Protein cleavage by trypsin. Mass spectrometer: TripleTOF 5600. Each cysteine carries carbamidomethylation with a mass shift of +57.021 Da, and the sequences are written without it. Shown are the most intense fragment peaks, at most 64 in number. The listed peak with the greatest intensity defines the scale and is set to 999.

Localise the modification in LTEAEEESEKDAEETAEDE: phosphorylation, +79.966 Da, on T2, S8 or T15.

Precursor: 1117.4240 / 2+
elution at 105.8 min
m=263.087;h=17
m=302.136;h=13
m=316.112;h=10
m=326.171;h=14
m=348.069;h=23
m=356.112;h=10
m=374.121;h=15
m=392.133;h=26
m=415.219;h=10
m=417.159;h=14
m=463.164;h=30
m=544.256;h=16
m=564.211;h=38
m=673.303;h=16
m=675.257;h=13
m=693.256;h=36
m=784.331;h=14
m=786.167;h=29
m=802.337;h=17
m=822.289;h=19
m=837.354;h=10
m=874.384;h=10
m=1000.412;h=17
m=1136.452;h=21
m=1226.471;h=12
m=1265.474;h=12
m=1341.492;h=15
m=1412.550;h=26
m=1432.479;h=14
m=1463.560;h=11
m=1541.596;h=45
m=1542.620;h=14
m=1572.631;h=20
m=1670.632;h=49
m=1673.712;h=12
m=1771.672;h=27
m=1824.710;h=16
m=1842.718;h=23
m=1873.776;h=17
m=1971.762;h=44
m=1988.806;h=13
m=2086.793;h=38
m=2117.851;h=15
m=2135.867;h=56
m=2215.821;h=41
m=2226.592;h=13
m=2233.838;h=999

The modification must be on S8, not on T2, to fit b5 at 544.256, b6 at 673.303 and b7 at 802.337. What is seen for y5 at 564.211, b13 at 1541.596 and b14 at 1670.632 fits S8 and does not fit T15. Answer: S8 (LTEAEEES(ph)EKDAEETAEDE).

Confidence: 0.99
Fragment ions: 263.087 is y2, 302.136 is internal TEA, 316.112 is internal DAE, 326.171 is b3-H2O, 374.121 is y3-H2O, 392.133 is y3, 415.219 is b4, 417.159 is internal TAED, 463.164 is y4, 544.256 is b5, 564.211 is y5, 673.303 is b6, 675.257 is y6-H2O, 693.256 is y6, 784.331 is b7-H2O, 802.337 is b7, 822.289 is y7, 837.354 is b15-H3PO4^2+, 1000.412 is b9-H3PO4, 1136.452 is y10, 1226.471 is b10, 1341.492 is b11, 1412.550 is b12, 1432.479 is y12, 1463.560 is y13-H3PO4, 1541.596 is b13, 1572.631 is b14-H3PO4, 1670.632 is b14, 1673.712 is b15-H3PO4, 1771.672 is b15, 1824.710 is b16-H2O, 1842.718 is b16, 1873.776 is b17-H3PO4, 1971.762 is b17, 1988.806 is b18-H3PO4, 2086.793 is b18, 2233.838 is precursor